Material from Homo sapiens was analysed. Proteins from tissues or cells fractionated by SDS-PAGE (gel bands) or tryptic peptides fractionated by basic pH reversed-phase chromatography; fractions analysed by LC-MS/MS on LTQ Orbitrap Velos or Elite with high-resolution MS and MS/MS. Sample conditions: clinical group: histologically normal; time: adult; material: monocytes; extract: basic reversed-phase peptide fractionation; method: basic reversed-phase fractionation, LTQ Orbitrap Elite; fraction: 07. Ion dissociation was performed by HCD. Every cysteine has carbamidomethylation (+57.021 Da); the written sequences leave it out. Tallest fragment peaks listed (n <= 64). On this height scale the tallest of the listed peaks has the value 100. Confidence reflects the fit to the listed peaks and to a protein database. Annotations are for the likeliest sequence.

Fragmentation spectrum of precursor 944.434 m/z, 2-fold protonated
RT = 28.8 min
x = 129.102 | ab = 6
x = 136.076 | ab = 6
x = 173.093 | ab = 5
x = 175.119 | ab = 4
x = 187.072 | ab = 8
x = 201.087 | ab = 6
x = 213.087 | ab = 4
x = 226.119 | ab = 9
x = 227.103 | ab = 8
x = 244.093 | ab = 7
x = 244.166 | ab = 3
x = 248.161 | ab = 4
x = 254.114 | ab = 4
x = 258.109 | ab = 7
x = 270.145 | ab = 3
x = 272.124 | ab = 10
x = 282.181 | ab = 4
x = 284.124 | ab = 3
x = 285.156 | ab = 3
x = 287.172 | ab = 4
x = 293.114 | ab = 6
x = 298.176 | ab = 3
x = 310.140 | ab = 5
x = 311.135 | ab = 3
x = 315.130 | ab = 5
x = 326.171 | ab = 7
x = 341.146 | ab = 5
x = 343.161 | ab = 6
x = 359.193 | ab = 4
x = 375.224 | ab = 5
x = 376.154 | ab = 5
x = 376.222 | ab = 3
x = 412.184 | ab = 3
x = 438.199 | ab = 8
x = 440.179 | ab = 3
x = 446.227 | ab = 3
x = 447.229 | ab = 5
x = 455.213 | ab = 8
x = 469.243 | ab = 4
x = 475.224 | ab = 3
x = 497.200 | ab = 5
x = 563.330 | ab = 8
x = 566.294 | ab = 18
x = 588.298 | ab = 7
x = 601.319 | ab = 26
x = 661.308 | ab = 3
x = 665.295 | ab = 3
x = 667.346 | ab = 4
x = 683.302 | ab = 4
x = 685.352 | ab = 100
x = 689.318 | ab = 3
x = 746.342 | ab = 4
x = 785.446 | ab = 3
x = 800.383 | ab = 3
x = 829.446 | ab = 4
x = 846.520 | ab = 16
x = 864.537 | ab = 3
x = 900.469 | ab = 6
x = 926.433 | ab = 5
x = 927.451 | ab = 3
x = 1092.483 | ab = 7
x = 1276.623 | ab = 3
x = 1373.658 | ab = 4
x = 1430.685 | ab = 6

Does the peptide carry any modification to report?
No reportable modification.

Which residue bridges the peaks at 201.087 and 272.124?
A gap of 71.037 fits alanine (A), residue mass 71.037.

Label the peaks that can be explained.
248.161 is y(2) +KT; 376.222 is y(3) +Q; 588.298 is y(5) +PD; 685.352 is y(6) +P; 800.383 is y(7) +D; 1092.483 is y(9) +YE; 1276.623 is y(11) +AL; 1373.658 is y(12) +P; 1430.685 is y(13) +G; 201.087 is b(2) +EA; 272.124 is b(3) +A; 683.302 is b(8); 359.193 is y(3)-NH3; 667.346 is y(6)-H2O; 254.114 is b(3)-H2O; 311.135 is b(4)-H2O; 440.179 is b(5)-H2O; 497.200 is b(6)-H2O; 665.295 is b(8)-H2O; 173.093 is a(2); 187.072 is int. GE; 213.087 is int. DP; 226.119 is int. GPA; 244.093 is int. DQ; 258.109 is int. AGE; 282.181 is int. PAL; 284.124 is int. EGP; 293.114 is int. YE; 310.140 is int. DPP; 315.130 is int. AGEG; 341.146 is int. PDQ; 438.199 is int. PPDQ; 469.243 is int. PDQK; 566.294 is int. PPDQK; 689.318 is int. PALYED; 136.076 is Y immonium

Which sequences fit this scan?
EAAGEGPALYEDPPDQKT
Certainty: 99%

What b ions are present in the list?
b2, b3 and b8.

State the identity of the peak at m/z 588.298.
The annotation at m/z 588.298 is y(5), which stands for the last 5 residues (PDQKT), charge 1+.

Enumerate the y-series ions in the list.
y2, y3, y5, y6, y7, y9, y11, y12 and y13.

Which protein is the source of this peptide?
DNA repair nuclease/redox regulator APEX1 (APEX1, P27695), residues 36 to 53.